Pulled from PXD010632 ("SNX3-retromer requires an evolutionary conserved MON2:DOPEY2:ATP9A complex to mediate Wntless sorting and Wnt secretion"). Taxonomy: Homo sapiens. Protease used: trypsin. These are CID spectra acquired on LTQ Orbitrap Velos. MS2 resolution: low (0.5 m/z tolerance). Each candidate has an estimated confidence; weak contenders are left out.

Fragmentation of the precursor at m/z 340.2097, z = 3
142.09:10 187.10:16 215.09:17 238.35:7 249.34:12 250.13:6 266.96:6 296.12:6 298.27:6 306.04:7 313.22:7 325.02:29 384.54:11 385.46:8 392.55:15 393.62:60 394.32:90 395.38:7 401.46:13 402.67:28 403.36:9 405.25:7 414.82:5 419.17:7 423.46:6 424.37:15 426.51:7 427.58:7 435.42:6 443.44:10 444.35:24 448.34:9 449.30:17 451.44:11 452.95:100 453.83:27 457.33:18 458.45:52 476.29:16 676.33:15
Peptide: LTQTVAHLK[Label:13C(6)15N(2)], very high
Modified residues: a heavy SILAC label on K9; Intensity explained: 31%; Bonds covered: 5 of 8; Organism: Homo sapiens; Order taken from the database: T4-V5, H7-K9
Labelled peaks:
142.09 10 ?
187.10 16 a2
215.09 17 b2
238.35 7 ?
249.34 12 ?
250.13 6 ?
266.96 6 ?
296.12 6 ?
298.27 6 ?
306.04 7 ?
313.22 7 ?
325.02 29 ?
384.54 11 ?
385.46 8 ?
392.55 15 ?
393.62 60 ?
394.32 90 ?
395.38 7 ?
401.46 13 ?
402.67 28 y7++
403.36 9 ?
405.25 7 y3
414.82 5 ?
419.17 7 ?
423.46 6 ?
424.37 15 ?
426.51 7 ?
427.58 7 ?
435.42 6 ?
443.44 10 ?
444.35 24 b4 or y8-H2O++
448.34 9 ?
449.30 17 ?
451.44 11 ?
452.95 100 y8++
453.83 27 ?
457.33 18 ?
458.45 52 ?
476.29 16 y4
676.33 15 y6